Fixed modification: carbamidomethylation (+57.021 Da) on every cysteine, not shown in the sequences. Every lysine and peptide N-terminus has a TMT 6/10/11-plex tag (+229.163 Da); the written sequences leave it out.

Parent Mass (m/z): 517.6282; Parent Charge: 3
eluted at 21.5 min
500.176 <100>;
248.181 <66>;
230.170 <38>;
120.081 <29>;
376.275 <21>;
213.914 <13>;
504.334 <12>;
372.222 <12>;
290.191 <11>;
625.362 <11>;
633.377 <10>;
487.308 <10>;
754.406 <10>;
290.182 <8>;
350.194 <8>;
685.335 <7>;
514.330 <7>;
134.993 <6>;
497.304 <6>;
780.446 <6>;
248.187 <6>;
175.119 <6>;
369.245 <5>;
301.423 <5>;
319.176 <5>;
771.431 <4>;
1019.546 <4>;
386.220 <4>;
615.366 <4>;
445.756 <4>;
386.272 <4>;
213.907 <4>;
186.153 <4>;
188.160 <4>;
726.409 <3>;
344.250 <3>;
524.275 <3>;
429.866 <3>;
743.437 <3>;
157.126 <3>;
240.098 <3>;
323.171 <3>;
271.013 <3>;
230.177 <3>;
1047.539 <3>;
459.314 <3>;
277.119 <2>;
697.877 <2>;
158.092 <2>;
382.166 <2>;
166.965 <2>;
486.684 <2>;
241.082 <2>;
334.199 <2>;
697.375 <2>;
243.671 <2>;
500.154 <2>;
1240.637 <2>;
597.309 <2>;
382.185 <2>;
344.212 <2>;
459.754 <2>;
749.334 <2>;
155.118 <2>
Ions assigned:
m/z 120.08: imm. F
m/z 230.17: intact tag
m/z 376.28: y1
m/z 386.22: b4++
m/z 386.27: b1
m/z 459.75: b5++
m/z 487.31: y2-NH3
m/z 497.30: b2-NH3
m/z 504.33: y2
m/z 514.33: b2
m/z 524.28: b6++
m/z 615.37: y3-H2O
m/z 625.36: b3-NH3
m/z 633.38: y3
m/z 743.44: a4
m/z 754.41: b4-NH3
m/z 771.43: b4
m/z 780.45: y4
m/z 1019.55: a6
m/z 1047.54: b6
Shortlist:
1. RQQEFEQK 99%
Monoisotopic mass: 1549.8618 Da
Error: +0.6 ppm
Cleavages seen: 6 of 7
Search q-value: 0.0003
From protein: Guanine nucleotide-binding protein-like 3-like protein (Gnl3l, Q6PGG6)
Stretches of unproven order: Q3-E4

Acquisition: Species: Mus musculus. Hippocampus extracted with RIPA; insoluble pellet in 8 M urea/2% SDS, in-gel digestion, TMT labeling, basic pH RP-HPLC into 80 fractions, 2.5 h C18 nanoLC gradient, Q Exactive HF data-dependent MS/MS. Recorded for this sample: run type: fraction series; material: hippocampus; time: 12 months of age; extract: RIPA-insoluble fraction (8 M urea, 2% SDS); tmt mix: wild type and N40K transgenic; fraction: 32. Protease: trypsin. These are HCD spectra acquired on Q Exactive HF.